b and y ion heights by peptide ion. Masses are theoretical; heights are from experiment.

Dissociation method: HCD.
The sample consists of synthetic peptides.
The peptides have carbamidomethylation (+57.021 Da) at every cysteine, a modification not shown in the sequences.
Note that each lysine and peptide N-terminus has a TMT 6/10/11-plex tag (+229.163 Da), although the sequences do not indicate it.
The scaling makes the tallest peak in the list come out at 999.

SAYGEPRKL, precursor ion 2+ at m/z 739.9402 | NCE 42
317.202 [490] b1
371.760 [190] y4²⁺
388.239 [410] b2
489.360 [240] y2
495.764 [30] b7²⁺
551.303 [230] b3
581.843 [20] y8²⁺
608.324 [290] b4
645.461 [30] y3
674.393 [40] b8²⁺
737.367 [609] b5
742.514 [999] y4
834.419 [30] b6
928.578 [70] y6
990.521 [60] b7
1091.641 [80] y7
1162.678 [100] y8

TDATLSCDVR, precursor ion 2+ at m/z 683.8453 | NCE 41
175.119 [320] y1
274.187 [999] y2
331.218 [60] b1
389.214 [20] y3
446.245 [260] b2
517.282 [110] b3
549.245 [10] y4
618.330 [220] b4
636.277 [20] y5
731.414 [90] b5
749.361 [20] y6
818.446 [50] b6
850.409 [20] y7
921.446 [110] y8
1036.473 [30] y9
1093.503 [100] b8

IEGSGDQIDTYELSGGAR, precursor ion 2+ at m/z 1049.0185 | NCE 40
175.119 [589] y1
246.156 [60] y2
303.178 [70] y3
343.254 [609] b1
360.199 [170] y4
447.231 [120] y5
472.297 [450] b2
529.318 [140] b3
560.315 [390] y6
616.350 [180] b4
673.372 [100] b5
689.358 [80] y7
788.399 [689] b6
852.421 [130] y8
916.457 [460] b7
953.469 [999] y9
1029.541 [130] b8
1068.496 [170] y10
1144.568 [310] b9
1181.580 [90] y11
1245.616 [100] b10
1309.638 [340] y12
1408.679 [50] b11
1625.740 [120] y16
1754.783 [80] y17

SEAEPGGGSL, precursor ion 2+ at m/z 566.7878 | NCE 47
132.102 [290] y1
219.134 [220] y2
317.202 [250] b1
446.245 [999] b2
487.251 [40] y6
517.282 [939] b3
646.325 [909] b4
743.377 [50] b5
800.399 [60] b6
857.420 [50] b7
914.442 [20] b8

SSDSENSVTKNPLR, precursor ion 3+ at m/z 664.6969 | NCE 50
175.119 [999] y1
288.203 [40] y2
317.202 [200] b1
385.256 [270] y3
404.234 [120] b2
499.299 [100] y4
519.261 [849] b3
572.356 [10] y8²⁺
606.293 [340] b4
735.336 [370] b5
747.396 [10] b10²⁺
849.379 [230] b6
856.557 [20] y5
936.411 [170] b7
957.604 [40] y6
1035.479 [40] b8
1056.673 [20] y7
1136.527 [30] b9

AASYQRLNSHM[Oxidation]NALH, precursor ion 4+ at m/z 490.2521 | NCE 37
156.077 [999] y1
269.161 [80] y2
301.207 [30] b1
340.198 [40] y3
369.671 [10] y6²⁺
372.244 [60] b2
453.244 [160] b10³⁺
453.753 [70] b6²⁺
454.241 [100] y4
459.276 [130] b3
502.256 [90] b11³⁺
510.295 [50] b7²⁺
540.270 [220] b12³⁺
563.949 [70] b13³⁺
567.317 [230] b8²⁺
601.276 [30] y5
610.833 [460] b9²⁺
622.340 [50] b4
679.362 [180] b10²⁺
750.398 [10] b5
809.901 [10] b12²⁺

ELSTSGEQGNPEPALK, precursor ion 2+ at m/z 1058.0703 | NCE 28
359.213 [200] b1
376.276 [430] y1
472.297 [180] b2
489.360 [190] y2
559.329 [140] b3
560.397 [20] y3
657.450 [999] y4
660.377 [140] b4
747.409 [120] b5
786.492 [30] y5
804.430 [50] b6
822.426 [10] y14²⁺
878.968 [20] y15²⁺
883.545 [689] y6
933.473 [240] b7
997.588 [70] y7
1054.609 [180] y8
1061.531 [190] b8
1118.553 [100] b9
1182.668 [90] y9
1232.596 [529] b10
1311.711 [20] y10
1329.648 [20] b11
1368.732 [70] y11
1455.764 [70] y12
1458.691 [310] b12
1556.812 [30] y13
1643.844 [40] y14
1739.865 [50] b15
1756.928 [20] y15

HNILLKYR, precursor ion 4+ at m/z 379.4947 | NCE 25
175.119 [30] y1
184.118 [90] b1²⁺
241.140 [260] b2²⁺
297.682 [110] b3²⁺
338.182 [20] y2
348.224 [100] y3²⁺
354.224 [10] b4²⁺
367.229 [210] b1
404.766 [639] y4²⁺
461.308 [999] y5²⁺
481.272 [230] b2
517.850 [160] y6²⁺
574.871 [80] y7²⁺
594.356 [50] b3

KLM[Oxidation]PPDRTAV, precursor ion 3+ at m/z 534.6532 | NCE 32
118.086 [90] y1
189.123 [90] y2
294.218 [210] b1²⁺
350.760 [300] b2²⁺
378.206 [130] y7²⁺
424.277 [999] b3²⁺
446.272 [380] y4
472.804 [30] b4²⁺
578.844 [330] b6²⁺
587.428 [40] b1
658.352 [110] y6
700.512 [30] b2
755.405 [609] y7
847.548 [30] b3
902.440 [60] y8
1015.524 [40] y9

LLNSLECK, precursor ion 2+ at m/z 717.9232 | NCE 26
343.254 [999] b1
456.338 [999] b2
979.508 [999] y6
1092.592 [999] y7

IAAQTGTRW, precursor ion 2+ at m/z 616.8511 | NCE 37
205.097 [100] y1
343.254 [480] b1
361.198 [60] y2
414.291 [360] b2
462.246 [30] y3
485.328 [400] b3
514.806 [260] b8²⁺
519.267 [70] y4
613.387 [529] b4
620.315 [100] y5
714.435 [230] b5
748.374 [90] y6
771.456 [240] b6
819.411 [250] y7
872.504 [230] b7
890.448 [999] y8